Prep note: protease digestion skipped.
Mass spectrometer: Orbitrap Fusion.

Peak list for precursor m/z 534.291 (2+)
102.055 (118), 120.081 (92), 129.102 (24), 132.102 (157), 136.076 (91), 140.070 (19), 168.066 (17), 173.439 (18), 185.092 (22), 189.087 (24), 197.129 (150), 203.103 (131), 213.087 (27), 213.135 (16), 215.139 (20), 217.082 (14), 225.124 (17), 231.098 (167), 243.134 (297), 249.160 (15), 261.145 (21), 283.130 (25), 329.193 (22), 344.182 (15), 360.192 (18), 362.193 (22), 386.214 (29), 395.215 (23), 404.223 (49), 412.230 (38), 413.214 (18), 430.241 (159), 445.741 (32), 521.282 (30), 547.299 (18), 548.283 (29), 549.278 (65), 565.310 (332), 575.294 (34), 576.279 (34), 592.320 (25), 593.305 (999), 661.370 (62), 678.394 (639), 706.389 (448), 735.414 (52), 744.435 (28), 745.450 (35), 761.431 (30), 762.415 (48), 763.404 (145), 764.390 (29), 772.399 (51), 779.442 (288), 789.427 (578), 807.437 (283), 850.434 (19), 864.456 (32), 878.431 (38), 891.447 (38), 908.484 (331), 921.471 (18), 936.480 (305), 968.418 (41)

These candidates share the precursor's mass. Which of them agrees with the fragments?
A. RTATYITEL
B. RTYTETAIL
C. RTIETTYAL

Option A. b and y ions matched to peaks: 10 for A, 2 for B and 2 for C.

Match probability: 99%
Peak assignments: 132.102 (y_1 +L); 261.145 (y_2 +E); 362.193 (y_3 +T); 329.193 (b_3 +RTA); 430.241 (b_4 +T); 593.305 (b_5 +Y); 706.389 (b_6 +I); 807.437 (b_7 +T); 404.223 (b_7++); 936.480 (b_8 +E); 243.134 (y_2-H2O); 344.182 (y_3-H2O); 412.230 (b_4-H2O); 413.214 (b_4-NH3); 575.294 (b_5-H2O); 576.279 (b_5-NH3); 789.427 (b_7-H2O); 395.215 (b_7-H2O++); 565.310 (a_5); 678.394 (a_6); 779.442 (a_7); 908.484 (a_8); 197.129 (int. IT-H2O); 203.103 (int. TE-CO); 213.087 (int. TE-H2O); 215.139 (int. IT); 231.098 (int. TE); 102.055 (imm(E)); 136.076 (imm(Y))